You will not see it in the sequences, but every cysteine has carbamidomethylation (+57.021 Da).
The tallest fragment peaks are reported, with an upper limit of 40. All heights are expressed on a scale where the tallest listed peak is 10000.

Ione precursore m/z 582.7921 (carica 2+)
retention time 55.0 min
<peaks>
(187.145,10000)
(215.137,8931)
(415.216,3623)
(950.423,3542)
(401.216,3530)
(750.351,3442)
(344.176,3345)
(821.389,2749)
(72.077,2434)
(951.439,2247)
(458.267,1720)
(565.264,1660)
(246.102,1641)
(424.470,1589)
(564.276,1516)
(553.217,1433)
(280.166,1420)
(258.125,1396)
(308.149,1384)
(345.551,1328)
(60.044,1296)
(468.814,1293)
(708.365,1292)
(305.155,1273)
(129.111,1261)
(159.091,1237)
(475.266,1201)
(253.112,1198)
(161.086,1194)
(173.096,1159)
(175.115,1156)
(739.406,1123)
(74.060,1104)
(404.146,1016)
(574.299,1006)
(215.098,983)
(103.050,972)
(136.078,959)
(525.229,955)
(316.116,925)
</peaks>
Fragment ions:
* 187.145 = a2
* 215.137 = b2
* 415.216 = b4
* 950.423 = y7
* 401.216 = y3
* 750.351 = y5
* 344.176 = b3
* 821.389 = y6
* 564.276 = y4
* 129.111 = immonium R
* 159.091 = immonium W
* 175.115 = y1
* 74.060 = a1
* 136.078 = immonium Y
Rank 1: TLEAWYPER [90%]
Modified residues: none; Chemical formula: C54H77N13O16; Intensity explained: 57%; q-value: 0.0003; Measured neutral mass: 1163.570 Da; Residues whose order the peaks leave open: T1-L2, P7-E8

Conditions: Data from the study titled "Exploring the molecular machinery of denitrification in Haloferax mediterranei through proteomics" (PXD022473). Sample organism: Haloferax mediterranei ATCC 33500. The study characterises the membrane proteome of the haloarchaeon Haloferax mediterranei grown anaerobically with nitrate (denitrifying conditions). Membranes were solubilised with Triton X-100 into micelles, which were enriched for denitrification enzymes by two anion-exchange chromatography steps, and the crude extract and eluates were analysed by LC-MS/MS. The sample: strain: R-4 (ATCC 33500); material: membrane fraction (detergent micelles); genotype: wild type; treatment: anaerobic with 50 mM nitrate (denitrifying); time: 6 days anaerobic incubation; medium: 20% salt water with 0.5% yeast extract; extract: Triton X-100 solubilised membrane proteins; method: reversed-phase peptide LC, positive ESI QTOF, Auto MS/MS. The peptides come from proteins digested with trypsin. The method of fragmentation was CID.